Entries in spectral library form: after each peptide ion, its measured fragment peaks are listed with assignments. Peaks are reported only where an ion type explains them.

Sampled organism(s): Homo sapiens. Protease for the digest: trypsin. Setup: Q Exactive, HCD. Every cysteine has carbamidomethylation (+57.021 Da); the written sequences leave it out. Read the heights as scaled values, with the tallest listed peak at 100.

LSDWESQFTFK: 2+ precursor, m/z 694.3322
101.071 14 Imm-Q
102.055 11 Imm-E
120.081 100 Imm-F
129.103 43 y1-H2O+
130.086 12 y1-NH3+
147.113 20 y1+
159.092 41 Imm-W
173.129 45 a2+
183.113 11 b2-H2O+
189.087 12 internal ES-CO
201.124 34 b2+
216.098 8 internal SQ
217.082 12 internal ES
221.129 8 internal FT-CO
249.123 9 internal FT
274.119 18 internal DW-CO
294.181 20 y2+
298.141 20 b3-H2O+
302.115 14 internal DW
395.230 17 y3+
542.298 18 y4+
670.356 8 y5+
757.388 52 y6+
868.423 8 y7-H2O+
886.431 43 y7+
1072.511 23 y8+
1187.543 22 y9+
1188.551 25 y9+ isotope
1274.574 18 y10+
Estimated confidence: high

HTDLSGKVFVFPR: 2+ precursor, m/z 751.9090
110.070 69 Imm-H
120.079 22 Imm-F
158.092 7 y1-NH3+
175.119 40 y1+
239.114 39 b2+
255.145 8 y2-NH3+
272.172 10 y2+
336.130 7 b3-H2O+
354.140 16 b3+
419.239 9 y3+
467.225 8 b4+
665.375 17 y5+
683.383 9 y12++
683.882 12 y12++ isotope
742.904 53 precursor-H2O++
743.404 100 precursor-NH3++
764.446 15 y6+
949.561 23 y8+
1036.596 33 y9+
1149.682 21 y10+
1264.706 39 y11+
1365.757 20 y12+
Estimated confidence: high